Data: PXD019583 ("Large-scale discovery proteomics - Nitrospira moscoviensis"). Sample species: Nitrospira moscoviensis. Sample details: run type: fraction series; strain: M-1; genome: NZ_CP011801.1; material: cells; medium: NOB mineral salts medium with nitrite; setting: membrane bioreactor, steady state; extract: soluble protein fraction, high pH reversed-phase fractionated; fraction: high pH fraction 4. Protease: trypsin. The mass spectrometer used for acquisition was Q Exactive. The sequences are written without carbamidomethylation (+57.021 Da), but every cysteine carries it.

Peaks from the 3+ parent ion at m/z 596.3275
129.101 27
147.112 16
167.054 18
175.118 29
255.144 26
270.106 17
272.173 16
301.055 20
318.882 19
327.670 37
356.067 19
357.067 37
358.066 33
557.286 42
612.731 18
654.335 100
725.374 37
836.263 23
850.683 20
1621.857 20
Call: RPKPSKPGDVAPPMPGR
Chance of being right: 90%
Molecular formula: C78H131N25O21S
Monoisotopic mass: 1785.9672 Da
Mass error: -3.7 ppm
Source protein: Pyruvate carboxylase subunit B (pycB, A0A0K2G978)
Neutral mass: 1785.961 Da
Order not fixed by the main ion series: R1-V10, P13-G16
Assigned peaks: y(1) 175.12, internal PGD 270.11, y(6)++ 327.67, y(5) 557.29, y(6) 654.34, y(7) 725.37